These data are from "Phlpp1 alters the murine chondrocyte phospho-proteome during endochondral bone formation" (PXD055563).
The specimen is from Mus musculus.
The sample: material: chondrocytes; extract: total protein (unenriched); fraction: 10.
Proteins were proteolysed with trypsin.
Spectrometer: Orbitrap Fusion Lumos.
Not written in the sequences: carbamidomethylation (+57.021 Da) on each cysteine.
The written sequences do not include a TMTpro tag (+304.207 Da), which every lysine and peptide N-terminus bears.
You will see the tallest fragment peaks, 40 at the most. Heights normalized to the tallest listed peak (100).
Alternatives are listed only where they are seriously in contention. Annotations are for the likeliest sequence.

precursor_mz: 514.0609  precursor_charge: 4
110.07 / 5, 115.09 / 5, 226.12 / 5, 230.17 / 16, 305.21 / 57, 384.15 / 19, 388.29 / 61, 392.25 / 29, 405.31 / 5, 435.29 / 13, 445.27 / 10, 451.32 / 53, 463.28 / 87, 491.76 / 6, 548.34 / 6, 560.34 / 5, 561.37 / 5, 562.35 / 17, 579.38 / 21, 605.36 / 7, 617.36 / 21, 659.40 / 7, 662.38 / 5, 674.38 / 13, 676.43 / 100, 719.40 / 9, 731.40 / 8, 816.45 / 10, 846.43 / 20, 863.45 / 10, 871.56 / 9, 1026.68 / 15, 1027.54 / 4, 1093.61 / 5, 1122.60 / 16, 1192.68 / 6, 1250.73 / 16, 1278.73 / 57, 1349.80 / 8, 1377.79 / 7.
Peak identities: y1 +K = 451.32; y2 +Q = 579.38; y3 +P = 676.43; b1 +S = 392.25; b2 +A = 463.28; b3 +P = 560.34; b4 +G = 617.36; b5 +G = 674.38; b6 +G = 731.40; b7 +N[Deamidated] = 846.43; b8 +K = 1278.73; b9 +V = 1377.79; y2-H2O = 561.37; y2-NH3 = 562.35; y3-NH3 = 659.40; b2-H2O = 445.27; a2 = 435.29; a8 = 1250.73; a9 = 1349.80; internal PQ = 226.12; internal PGGGN[Deamidated] = 384.15; internal N[Deamidated]K = 548.34; internal GN[Deamidated]K = 605.36; internal GGN[Deamidated]K = 662.38; internal PGGGN[Deamidated]K = 816.45; intact tag = 305.21
Proposed peptide: SAPGGGN[Deamidated]KVPQK (confident)
PTMs: deamidation on N7
Monoisotopic mass: 2052.2149 Da
Cleavages seen: 11 of 11
Protein's organism: Mus musculus
Residues whose order the peaks leave open: none